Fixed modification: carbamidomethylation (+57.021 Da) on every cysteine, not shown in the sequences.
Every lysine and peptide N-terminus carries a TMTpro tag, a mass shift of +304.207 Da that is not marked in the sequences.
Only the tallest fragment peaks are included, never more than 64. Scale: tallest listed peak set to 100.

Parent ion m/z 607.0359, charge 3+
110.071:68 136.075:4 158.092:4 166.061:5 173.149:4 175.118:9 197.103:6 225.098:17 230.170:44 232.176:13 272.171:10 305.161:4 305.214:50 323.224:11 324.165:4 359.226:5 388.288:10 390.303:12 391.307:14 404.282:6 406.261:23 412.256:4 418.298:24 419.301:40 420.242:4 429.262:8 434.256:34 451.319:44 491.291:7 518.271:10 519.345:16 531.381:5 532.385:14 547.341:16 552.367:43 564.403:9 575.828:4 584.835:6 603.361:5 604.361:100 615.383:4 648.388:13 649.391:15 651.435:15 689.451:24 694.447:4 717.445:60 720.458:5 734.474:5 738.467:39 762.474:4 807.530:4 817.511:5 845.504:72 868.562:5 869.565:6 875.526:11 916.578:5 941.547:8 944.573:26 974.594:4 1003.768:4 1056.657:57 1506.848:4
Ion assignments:
- 451.319: y1 +K
- 552.367: y2 +T
- 651.435: y3 +V
- 738.467: y4 +S
- 875.526: y5 +H
- 974.594: y6 +V
- 434.256: b1 +E
- 547.341: b2 +L
- 604.361: b3 +G
- 717.445: b4 +I
- 845.504: b5 +Q
- 944.573: b6 +V
- 584.835: b8++ +HS
- 720.458: y4-H2O
- 429.262: y5-H2O++
- 575.828: b8-H2O++
- 406.261: a1
- 519.345: a2
- 689.451: a4
- 817.511: a5
- 916.578: a6
- 197.103: int(HS-CO)
- 225.098: int(HS)
- 324.165: int(VHS)
- 412.256: int(LGIQ)
- 110.071: imm H
- 305.214: whole tag
Putative peptide: ELGIQVHSVTK [0.99]
Elemental formula: C69[13C]14H141N17[15N]4O23
Intensity explained: 64%
Cleavages seen: 10 of 10
From protein: Probable ATP-dependent RNA helicase DDX27 (Ddx27, Q921N6)
Species: Mus musculus
Observed mass: 1818.086 Da

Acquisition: Organism(s): Mus musculus. The sample: material: chondrocytes; extract: total protein (unenriched); fraction: 09. The digesting enzyme was trypsin. Analysis was carried out on Orbitrap Fusion Lumos.